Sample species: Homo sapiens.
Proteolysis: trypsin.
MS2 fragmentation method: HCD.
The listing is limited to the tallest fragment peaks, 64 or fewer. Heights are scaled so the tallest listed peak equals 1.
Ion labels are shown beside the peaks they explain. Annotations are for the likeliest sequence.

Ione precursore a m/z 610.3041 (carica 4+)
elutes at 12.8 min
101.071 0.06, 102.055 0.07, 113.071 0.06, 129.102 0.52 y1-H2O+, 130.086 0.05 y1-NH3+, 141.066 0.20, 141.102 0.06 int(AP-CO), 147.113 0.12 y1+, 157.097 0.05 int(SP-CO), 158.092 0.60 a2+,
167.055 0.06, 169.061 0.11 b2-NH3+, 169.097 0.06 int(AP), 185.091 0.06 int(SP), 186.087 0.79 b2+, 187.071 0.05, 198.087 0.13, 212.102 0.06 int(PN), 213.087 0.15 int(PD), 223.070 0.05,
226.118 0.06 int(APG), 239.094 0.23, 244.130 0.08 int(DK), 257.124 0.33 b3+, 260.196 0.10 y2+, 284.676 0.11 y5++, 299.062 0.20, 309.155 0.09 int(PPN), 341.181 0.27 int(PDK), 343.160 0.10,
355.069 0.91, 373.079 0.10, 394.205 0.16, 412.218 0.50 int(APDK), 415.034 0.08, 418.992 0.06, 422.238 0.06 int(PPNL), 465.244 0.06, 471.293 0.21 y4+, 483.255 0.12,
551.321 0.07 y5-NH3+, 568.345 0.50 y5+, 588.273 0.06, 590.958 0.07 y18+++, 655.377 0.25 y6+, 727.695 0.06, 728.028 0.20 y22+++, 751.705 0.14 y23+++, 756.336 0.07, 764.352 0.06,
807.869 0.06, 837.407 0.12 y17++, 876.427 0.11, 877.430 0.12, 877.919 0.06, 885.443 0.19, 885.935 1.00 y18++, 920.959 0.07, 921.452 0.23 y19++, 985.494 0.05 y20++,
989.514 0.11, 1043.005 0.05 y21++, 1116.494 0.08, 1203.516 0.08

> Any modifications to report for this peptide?
The answer is yes: deamidation on Q19.

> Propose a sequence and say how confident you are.
NAAPDKAPGSGDRVSGSSQ(deam)SPPNLK
Assignment confidence: 99%

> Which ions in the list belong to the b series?
b2 and b3.

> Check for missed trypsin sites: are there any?
2 in total, after K6 and R13.